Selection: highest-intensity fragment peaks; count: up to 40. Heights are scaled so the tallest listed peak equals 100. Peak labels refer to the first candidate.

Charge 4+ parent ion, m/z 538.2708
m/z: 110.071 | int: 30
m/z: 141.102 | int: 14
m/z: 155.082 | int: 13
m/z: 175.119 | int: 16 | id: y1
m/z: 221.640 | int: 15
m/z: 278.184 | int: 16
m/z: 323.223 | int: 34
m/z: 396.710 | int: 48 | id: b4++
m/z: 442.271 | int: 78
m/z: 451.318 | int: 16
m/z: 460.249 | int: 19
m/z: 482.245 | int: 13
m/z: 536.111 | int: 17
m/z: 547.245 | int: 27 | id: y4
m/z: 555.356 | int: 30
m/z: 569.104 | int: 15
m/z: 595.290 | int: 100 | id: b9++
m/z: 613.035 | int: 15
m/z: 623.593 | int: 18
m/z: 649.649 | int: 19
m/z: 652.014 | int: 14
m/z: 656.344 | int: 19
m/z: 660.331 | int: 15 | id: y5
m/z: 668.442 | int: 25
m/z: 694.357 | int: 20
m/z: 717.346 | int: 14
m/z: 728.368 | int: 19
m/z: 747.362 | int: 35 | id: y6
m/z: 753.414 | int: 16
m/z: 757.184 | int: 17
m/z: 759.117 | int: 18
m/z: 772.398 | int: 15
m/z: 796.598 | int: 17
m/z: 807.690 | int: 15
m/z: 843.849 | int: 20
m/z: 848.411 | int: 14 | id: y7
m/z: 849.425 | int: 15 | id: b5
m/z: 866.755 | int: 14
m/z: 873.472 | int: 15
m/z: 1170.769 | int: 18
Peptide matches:
1. [TMTpro]-RESDGAPGDLTSLENER [near certain]
Precursor mass error: -1.4 ppm | Explained intensity: 30% | Bond coverage: 8 of 16 | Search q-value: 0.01 | Organism: Homo sapiens | Observed mass: 2149.054 Da | Order not fixed by the main ion series: R1-D4, A6-D9, E14-E16

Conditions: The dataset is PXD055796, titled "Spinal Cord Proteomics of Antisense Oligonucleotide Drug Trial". Biological source: Homo sapiens. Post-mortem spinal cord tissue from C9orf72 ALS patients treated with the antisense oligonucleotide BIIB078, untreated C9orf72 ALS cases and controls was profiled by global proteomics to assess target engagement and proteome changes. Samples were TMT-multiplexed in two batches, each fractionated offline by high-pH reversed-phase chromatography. Recorded for this sample: run type: fraction series; material: spinal cord tissue; extract: high-pH reversed-phase peptide fraction; fraction: 24. The peptides result from digestion with trypsin. Acquisition: HCD on Orbitrap Astral.